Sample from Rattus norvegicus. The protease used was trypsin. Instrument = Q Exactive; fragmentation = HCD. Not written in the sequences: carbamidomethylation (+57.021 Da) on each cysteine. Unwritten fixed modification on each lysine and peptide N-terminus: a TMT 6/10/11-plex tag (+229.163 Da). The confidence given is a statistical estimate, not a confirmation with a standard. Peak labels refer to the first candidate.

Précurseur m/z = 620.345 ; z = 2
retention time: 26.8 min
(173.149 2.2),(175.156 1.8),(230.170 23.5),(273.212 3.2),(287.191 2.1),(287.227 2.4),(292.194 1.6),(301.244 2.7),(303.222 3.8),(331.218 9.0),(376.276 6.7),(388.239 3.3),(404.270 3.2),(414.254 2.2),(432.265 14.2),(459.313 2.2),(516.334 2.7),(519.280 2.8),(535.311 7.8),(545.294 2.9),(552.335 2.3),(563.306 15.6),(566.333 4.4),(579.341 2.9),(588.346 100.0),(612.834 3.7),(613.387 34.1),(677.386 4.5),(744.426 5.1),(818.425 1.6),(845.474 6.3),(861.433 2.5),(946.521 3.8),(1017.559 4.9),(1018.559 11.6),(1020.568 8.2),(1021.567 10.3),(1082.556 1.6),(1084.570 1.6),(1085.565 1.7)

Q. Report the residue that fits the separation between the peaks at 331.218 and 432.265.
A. A gap of 101.047 fits threonine (T), residue mass 101.048.

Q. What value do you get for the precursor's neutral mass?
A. It is 1238.675 Da, since (m/z − 1.00728) × 2 gives that value.

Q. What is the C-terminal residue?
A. K (lysine).

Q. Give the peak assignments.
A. 376.276 -> y1 +K, 677.386 -> y4 +PGM[Oxidation], 331.218 -> b1 +T, 432.265 -> b2 +T, 563.306 -> b3 +M, 459.313 -> y2-CH4SO, 516.334 -> y3-CH4SO, 613.387 -> y4-CH4SO, 744.426 -> y5-CH4SO, 845.474 -> y6-CH4SO, 414.254 -> b2-H2O, 545.294 -> b3-H2O, 303.222 -> a1, 404.270 -> a2, 535.311 -> a3, 588.346 -> parent-CH4SO 2+, 230.170 -> tag ion

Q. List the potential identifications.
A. TTMPGM[Oxidation]K
Estimated probability: 0.99
Other possibilities: n/a

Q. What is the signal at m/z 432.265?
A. m/z 432.265 represents b2, namely the first 2 residues (TT), charge 1+.

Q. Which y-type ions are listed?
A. y1 and y4.

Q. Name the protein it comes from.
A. Aminopeptidase-like 1 (Npepl1, A0A8I5Y6D5), residues 275 to 281.

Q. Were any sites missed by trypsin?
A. None present.